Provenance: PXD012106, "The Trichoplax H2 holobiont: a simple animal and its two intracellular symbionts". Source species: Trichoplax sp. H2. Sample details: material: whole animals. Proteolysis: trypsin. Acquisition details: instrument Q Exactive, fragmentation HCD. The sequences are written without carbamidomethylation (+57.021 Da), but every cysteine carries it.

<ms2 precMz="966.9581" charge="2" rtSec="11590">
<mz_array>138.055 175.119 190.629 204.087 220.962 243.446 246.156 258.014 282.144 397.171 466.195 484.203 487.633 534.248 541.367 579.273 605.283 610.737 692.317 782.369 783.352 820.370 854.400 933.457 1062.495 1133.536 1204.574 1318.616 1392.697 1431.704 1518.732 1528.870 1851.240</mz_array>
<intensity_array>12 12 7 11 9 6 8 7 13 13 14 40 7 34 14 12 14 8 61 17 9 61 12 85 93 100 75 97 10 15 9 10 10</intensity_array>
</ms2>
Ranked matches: {"EGIDSLNAAELQSACQAR": "high"}
PTMs: only the fixed ones
Formula: C77H129N25O31S
Intensity explained: 83%
Bond coverage: 13 of 17
Order not fixed by the main ion series: E1-D4, C15-Q16
What each peak is: 175.119 [y1], 246.156 [y2], 282.144 [b3-H2O], 397.171 [b4-H2O], 484.203 [b5-H2O], 534.248 [y4], 605.283 [y5], 692.317 [y6], 782.369 [b8-H2O], 783.352 [b8-NH3], 820.370 [y7], 933.457 [y8], 1062.495 [y9], 1133.536 [y10], 1204.574 [y11], 1318.616 [y12], 1431.704 [y13], 1518.732 [y14]